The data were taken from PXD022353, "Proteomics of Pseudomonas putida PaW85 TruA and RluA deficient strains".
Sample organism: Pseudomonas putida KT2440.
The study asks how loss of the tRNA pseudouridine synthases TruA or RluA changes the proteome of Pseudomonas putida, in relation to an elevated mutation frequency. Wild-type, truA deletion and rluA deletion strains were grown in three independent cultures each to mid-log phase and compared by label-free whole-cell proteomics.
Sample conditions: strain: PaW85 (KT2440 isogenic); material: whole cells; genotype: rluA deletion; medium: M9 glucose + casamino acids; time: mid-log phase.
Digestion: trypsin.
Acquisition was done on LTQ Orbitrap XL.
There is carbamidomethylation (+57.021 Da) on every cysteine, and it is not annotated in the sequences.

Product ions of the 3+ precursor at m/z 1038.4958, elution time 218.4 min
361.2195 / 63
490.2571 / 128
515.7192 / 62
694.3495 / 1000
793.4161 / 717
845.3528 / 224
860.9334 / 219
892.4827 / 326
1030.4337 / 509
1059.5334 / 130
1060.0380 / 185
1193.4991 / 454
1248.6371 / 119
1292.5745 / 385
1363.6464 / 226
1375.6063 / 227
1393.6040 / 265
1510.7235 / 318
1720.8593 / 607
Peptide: SGDHYWVNAYVTPIFDNNQVVGFESVR
Assignment confidence: very strong, 99%
Mods: none
Elemental formula: C142H201N37O43
Monoisotopic mass: 3112.4679 Da
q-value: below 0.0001
Protein: Aerotaxis receptor (PP_2111, Q88L25)
Precursor neutral mass: 3112.466 Da
Stretches of unproven order: S1-V7, N8-A9, P13-I14, N17-Q19, G22-F23, S25-R27
Assignments: y6 = 694.3495 | y7 = 793.4161 | y15 = 1720.8593 | b9 = 1030.4337 | b10 = 1193.4991 | b11 = 1292.5745 | y8 = 892.4827 | y13 = 1510.7235 | b12 = 1393.6040 | b12-H2O = 1375.6063 | y12 = 1363.6464 | b7 = 845.3528 | y15²⁺ = 860.9334 | y4 = 490.2571 | y11 = 1248.6371 | y3 = 361.2195 | b9²⁺ = 515.7192